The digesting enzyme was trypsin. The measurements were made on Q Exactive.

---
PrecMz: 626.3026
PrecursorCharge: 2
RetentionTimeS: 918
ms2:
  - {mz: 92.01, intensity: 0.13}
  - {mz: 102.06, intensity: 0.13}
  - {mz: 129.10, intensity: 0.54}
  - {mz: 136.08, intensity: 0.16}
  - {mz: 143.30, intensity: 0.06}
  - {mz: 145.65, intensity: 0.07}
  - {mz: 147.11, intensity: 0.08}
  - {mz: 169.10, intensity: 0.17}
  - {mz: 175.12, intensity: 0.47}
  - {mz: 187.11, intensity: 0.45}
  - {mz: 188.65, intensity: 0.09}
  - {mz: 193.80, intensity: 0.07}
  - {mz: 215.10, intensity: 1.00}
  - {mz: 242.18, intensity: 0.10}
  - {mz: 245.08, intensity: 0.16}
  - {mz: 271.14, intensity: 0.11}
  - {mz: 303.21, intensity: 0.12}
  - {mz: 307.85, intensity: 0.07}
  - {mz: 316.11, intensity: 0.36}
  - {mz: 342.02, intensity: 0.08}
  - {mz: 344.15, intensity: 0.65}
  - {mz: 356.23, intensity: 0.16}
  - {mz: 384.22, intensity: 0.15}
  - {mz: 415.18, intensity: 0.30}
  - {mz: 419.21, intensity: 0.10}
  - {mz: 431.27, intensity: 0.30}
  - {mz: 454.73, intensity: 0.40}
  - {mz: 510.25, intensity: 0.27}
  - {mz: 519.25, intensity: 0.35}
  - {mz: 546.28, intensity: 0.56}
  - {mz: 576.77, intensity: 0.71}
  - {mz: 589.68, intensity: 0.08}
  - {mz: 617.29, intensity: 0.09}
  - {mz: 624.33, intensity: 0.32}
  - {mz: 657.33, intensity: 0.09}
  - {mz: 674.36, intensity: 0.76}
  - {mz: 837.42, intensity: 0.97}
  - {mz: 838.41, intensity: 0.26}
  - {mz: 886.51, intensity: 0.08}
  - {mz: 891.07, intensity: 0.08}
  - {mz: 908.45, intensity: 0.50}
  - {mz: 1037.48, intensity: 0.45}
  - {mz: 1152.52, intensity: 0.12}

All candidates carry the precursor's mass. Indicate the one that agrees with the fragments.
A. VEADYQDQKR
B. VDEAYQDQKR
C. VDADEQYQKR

B
b and y ions matched: 9 for A, 14 for B and 8 for C.

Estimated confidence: very high, 99%
Assigned peaks: imm. E (102.06), imm. Y (136.08), y1 (175.12), a2 (187.11), b2 (215.10), int DE (245.08), y2 (303.21), int DEA (316.11), b3 (344.15), b4 (415.18), y6^2+ (419.21), y3 (431.27), y7^2+ (454.73), y8-H2O^2+ (510.25), y8^2+ (519.25), y9^2+ (576.77), parent-H2O^2+ (617.29), y5-NH3 (657.33), y5 (674.36), y6 (837.42), y7 (908.45), y9 (1152.52)